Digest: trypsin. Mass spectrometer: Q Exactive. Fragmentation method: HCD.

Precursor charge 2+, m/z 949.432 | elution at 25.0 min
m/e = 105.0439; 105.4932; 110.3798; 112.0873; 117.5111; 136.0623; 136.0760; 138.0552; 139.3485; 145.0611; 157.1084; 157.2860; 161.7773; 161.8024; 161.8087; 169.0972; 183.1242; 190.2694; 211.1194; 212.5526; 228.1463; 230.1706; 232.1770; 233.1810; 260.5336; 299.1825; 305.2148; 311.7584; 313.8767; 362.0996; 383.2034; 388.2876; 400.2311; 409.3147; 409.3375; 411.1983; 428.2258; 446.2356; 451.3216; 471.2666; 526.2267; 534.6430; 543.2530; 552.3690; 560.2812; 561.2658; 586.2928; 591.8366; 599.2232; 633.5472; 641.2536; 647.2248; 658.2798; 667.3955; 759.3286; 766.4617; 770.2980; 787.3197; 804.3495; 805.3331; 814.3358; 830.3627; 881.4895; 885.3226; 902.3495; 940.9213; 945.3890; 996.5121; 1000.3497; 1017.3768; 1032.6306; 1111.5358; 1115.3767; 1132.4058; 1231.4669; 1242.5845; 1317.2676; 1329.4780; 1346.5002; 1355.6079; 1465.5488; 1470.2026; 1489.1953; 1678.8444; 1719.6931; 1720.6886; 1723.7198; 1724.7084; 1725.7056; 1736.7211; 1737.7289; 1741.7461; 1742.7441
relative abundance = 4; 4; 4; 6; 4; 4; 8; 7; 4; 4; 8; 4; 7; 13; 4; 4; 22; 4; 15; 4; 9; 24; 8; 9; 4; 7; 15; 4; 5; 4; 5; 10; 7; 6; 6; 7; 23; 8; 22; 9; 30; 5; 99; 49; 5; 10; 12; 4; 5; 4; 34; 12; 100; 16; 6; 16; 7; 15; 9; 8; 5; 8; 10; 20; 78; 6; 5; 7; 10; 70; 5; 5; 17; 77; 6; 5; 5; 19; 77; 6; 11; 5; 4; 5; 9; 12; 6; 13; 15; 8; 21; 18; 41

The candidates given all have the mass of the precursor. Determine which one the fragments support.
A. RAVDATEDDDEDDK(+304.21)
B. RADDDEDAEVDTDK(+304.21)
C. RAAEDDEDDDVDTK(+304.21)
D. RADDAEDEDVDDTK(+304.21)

Answer: C
b and y ions matched: 3 for A, 7 for B, 20 for C and 12 for D.

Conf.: almost certain
What each peak is: 658.2798 b6+, 543.2530 b5+, 902.3495 b8+, 1132.4058 b10+, 1346.5002 b12+, 1017.3768 b9+, 552.3690 y2+, 641.2536 b6-NH3+, 526.2267 b5-NH3+, 428.2258 b4+, 451.3216 y1+, 885.3226 b8-NH3+, 1329.4780 b12-NH3+, 1741.7461 y13+, 1115.3767 b10-NH3+, 766.4617 y4+, 667.3955 y3+, 787.3197 b7+, 305.2148 whole tag, 211.1194 b2-NH3+, 1000.3497 b9-NH3+, 881.4895 y5+, 228.1463 b2+, 770.2980 b7-NH3+, 411.1983 b4-NH3+, 400.2311 a4+, 299.1825 b3+, 996.5121 y6+, 940.9213 precursor-NH3++, 759.3286 a7+, 1355.6079 y9+, 1231.4669 b11+, 112.0873 immonium R-NH3, 1111.5358 y7+